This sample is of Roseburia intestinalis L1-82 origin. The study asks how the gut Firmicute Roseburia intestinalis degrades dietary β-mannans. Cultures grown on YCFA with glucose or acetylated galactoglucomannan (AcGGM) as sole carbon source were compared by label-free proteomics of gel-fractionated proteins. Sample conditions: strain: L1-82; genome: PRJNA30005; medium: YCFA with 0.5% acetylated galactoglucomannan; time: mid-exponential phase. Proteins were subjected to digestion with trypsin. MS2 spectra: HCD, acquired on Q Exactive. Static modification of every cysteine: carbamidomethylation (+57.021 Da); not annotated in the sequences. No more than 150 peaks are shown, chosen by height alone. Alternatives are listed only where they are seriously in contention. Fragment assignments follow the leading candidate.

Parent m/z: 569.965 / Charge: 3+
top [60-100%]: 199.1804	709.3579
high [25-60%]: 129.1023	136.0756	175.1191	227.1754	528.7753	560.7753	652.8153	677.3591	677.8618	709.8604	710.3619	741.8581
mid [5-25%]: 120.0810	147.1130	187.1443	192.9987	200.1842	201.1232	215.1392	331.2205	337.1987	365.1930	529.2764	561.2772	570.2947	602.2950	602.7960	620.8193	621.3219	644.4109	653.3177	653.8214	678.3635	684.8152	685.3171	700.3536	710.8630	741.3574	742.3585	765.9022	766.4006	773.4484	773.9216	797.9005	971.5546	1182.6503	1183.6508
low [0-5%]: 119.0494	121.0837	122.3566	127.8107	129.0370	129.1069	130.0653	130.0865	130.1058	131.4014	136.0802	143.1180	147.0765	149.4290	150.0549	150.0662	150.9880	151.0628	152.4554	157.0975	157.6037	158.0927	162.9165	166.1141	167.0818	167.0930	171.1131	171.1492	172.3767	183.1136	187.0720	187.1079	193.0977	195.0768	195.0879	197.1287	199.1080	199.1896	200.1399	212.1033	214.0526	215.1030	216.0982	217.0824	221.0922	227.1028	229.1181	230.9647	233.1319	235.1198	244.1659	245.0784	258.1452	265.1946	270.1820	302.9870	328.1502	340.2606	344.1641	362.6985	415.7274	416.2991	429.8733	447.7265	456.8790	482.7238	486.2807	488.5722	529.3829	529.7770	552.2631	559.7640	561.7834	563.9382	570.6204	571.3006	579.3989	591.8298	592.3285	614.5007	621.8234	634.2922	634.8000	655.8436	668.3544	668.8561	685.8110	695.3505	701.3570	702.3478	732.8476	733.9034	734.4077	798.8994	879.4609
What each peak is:
158.09 → y1-NH3
166.11 → y2(2+)
175.12 → y1
199.18 → a2
200.18 → a2 M+1
227.18 → b2
328.15 → int PET
331.22 → y2
340.26 → b3
415.73 → y7-CH4SO(2+)
447.73 → y7(2+)
456.88 → y11(3+)
528.78 → y9-CH4SO(2+)
529.28 → y9-CH4SO(2+) M+1
529.78 → y9-CH4SO(2+) M+2
552.26 → y9-NH3(2+)
560.78 → y9(2+)
561.28 → y9(2+) M+1
561.78 → y9(2+) M+2
602.30 → y10-CH4SO(2+)
602.80 → y10-CH4SO(2+) M+1
634.29 → y10(2+)
652.82 → y11-CH4SO(2+)
653.32 → y11-CH4SO(2+) M+1
653.82 → y11-CH4SO(2+) M+2
684.82 → y11(2+)
685.32 → y11(2+) M+1
709.36 → y12-CH4SO(2+)
709.86 → y12-CH4SO(2+) M+1
710.36 → y12-CH4SO(2+) M+2
710.86 → y12-CH4SO(2+) M+3
732.85 → y12-NH3(2+)
741.36 → y12(2+)
741.86 → y12(2+) M+1
742.36 → y12(2+) M+2
765.90 → y13-CH4SO(2+)
766.40 → y13-CH4SO(2+) M+1
797.90 → y13(2+)
First choice: IILTM(ox)PETM(ox)SVERR
Confidence: 0.99
Protein match: cysteine synthase (cysK, C7GAZ8)
Position in protein: 93-106
Protein's organism: Roseburia intestinalis
Precursor neutral mass: 1706.873 Da